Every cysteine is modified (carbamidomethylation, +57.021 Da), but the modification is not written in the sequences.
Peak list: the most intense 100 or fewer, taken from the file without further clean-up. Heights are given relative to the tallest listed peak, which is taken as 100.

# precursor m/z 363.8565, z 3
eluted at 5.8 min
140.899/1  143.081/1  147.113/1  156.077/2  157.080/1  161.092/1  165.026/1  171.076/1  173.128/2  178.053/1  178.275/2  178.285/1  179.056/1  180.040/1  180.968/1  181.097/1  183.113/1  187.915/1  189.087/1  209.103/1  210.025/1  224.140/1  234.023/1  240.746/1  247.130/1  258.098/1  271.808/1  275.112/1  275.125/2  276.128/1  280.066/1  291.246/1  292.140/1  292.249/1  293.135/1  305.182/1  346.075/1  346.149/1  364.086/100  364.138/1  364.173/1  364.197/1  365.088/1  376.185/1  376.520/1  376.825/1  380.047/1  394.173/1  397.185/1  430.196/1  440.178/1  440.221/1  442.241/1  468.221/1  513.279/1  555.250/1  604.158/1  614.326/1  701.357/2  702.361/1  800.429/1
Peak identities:
147.113 → y1+
305.182 → y3+
442.241 → y4+
513.279 → y5+
614.326 → y6+
701.357 → y7+
800.429 → y8+
189.087 → b2+
171.076 → b2-H2O+
161.092 → a2+
397.185 → int. STAH
702.361 → y7+ iso1
Possible peptides:
1. TSTVSTAHASK, very high
Monoisotopic mass: 1088.5462 Da; Cleavages seen: 8 of 10; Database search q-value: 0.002

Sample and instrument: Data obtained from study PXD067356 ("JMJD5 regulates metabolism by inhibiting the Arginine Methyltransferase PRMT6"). Species in the dataset: Homo sapiens and Mus musculus. Conditions of this sample: genotype: JMJD5 catalytically dead mutant. The protease used was trypsin. For these measurements the instrument was Orbitrap Fusion Lumos and fragmentation was done by HCD.